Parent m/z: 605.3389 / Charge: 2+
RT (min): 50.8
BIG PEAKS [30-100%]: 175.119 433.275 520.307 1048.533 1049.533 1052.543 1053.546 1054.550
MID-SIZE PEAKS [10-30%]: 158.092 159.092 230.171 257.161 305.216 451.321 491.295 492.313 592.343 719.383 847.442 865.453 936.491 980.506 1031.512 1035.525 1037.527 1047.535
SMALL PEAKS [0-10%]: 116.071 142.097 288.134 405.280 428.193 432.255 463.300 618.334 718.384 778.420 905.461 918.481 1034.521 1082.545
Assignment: [TMTpro]-WTWSAVR (prob. 0.99)
Modified residues: a TMTpro tag on the N-terminus; Formula: C51[13C]7H85N13[15N]2O13; Calculated mass: 1208.6627 Da; Intensity explained: 27%; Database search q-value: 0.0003; From protein: Transforming acidic coiled-coil-containing protein 1 (TACC1, O75410); Location: 17-23; Taxon: Homo sapiens; Residues the ladder does not order: none
Interpreted peaks: 175.119 -> y1 | 159.092 -> imm(W) | 719.383 -> y6 | 592.343 -> b2 | 305.216 -> intact tag | 865.453 -> b4 | 936.491 -> b5 | 158.092 -> y1-NH3 | 491.295 -> b1 | 257.161 -> y2-NH3 | 847.442 -> b4-H2O | 618.334 -> y5 | 778.420 -> b3 | 432.255 -> y4 | 463.300 -> a1 | 918.481 -> b5-H2O

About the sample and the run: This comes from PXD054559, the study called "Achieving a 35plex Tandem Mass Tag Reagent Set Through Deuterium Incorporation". Taxon: Homo sapiens. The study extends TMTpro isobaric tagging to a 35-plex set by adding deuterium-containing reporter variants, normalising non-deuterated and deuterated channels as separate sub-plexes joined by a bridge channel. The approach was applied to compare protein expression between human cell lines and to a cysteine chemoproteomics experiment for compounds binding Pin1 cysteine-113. Recorded for this sample: material: cells. Proteins were proteolysed with trypsin. Spectra were acquired by HCD fragmentation.